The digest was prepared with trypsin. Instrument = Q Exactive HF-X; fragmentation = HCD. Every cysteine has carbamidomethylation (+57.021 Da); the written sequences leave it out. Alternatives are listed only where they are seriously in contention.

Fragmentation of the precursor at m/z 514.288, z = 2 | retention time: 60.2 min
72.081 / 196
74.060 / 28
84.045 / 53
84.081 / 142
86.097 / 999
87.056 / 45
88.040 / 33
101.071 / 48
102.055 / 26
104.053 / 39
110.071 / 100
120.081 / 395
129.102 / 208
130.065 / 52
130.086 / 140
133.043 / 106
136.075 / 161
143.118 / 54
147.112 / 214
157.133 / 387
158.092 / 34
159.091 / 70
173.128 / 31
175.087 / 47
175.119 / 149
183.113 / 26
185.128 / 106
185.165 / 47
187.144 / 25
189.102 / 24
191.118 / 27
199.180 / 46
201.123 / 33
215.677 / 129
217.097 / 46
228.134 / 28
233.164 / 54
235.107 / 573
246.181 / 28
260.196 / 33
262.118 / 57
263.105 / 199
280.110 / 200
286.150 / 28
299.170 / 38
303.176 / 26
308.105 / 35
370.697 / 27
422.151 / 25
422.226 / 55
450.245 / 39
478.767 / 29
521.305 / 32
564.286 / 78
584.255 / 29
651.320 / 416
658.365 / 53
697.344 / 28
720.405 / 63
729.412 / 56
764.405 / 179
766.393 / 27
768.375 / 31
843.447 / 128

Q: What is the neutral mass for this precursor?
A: It comes to 1026.561 Da, via (m/z − 1.00728) × 2.

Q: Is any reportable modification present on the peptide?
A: No, none to report.

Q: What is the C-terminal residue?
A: It is lysine (K).

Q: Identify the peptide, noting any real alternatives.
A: AINAHNFLK
Probability correct: 0.99

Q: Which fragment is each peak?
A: 86.097 imm. L/I, 120.081 imm. F, 157.133 a(2), 147.112 y(1), 129.102 y(1)-18, 84.081 imm. K-17, 130.086 y(1)-17, 843.447 y(7), 185.128 b(2), 110.071 imm. H, 262.118 internal NF, 422.226 y(7)^2, 658.365 y(5), 87.056 imm. N, 299.170 b(3), 260.196 y(2), 521.305 y(4), 768.375 b(7), 478.767 y(8)^2, 228.134 internal IN

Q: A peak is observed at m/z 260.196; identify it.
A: The identity of the m/z 260.196 peak is y(2): the last 2 residues (LK), charge 1+.

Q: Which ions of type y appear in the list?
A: y1, y2, y4, y5, y7 and y8.